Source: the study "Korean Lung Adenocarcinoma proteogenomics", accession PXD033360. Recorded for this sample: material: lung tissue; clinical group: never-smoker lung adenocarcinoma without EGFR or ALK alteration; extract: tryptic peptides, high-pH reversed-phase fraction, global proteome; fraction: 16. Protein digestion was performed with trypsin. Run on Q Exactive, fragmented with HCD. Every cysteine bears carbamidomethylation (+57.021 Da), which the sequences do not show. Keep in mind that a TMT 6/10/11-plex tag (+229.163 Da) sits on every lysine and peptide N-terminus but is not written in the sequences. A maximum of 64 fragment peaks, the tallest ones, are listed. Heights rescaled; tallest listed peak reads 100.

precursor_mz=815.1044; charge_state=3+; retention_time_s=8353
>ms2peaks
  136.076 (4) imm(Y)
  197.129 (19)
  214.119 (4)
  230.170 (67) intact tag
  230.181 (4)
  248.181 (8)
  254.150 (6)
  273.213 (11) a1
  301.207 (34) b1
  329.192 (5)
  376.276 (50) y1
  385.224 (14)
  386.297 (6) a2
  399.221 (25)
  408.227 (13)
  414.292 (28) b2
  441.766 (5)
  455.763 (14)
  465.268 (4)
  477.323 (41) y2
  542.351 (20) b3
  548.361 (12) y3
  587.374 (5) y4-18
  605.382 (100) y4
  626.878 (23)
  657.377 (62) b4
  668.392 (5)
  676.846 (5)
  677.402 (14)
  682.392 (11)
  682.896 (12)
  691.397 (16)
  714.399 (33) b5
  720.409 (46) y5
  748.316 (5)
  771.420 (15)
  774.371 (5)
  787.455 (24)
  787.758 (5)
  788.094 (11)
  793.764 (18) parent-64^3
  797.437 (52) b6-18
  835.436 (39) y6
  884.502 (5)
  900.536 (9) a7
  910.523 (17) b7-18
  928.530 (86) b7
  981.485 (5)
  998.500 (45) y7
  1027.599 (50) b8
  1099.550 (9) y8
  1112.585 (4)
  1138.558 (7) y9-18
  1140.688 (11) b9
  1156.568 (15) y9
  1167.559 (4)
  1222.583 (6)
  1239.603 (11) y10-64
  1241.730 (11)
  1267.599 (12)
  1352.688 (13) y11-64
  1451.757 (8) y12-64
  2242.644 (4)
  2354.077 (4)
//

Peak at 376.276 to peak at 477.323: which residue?
The gap equals 101.047 and corresponds to threonine (T), which has a residue mass of 101.048.

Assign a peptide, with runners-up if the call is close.
AIQDGTIVLM(ox)GTYDDGATK 90%

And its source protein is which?
Protein FAM3C (FAM3C, Q92520), residues 138 to 156.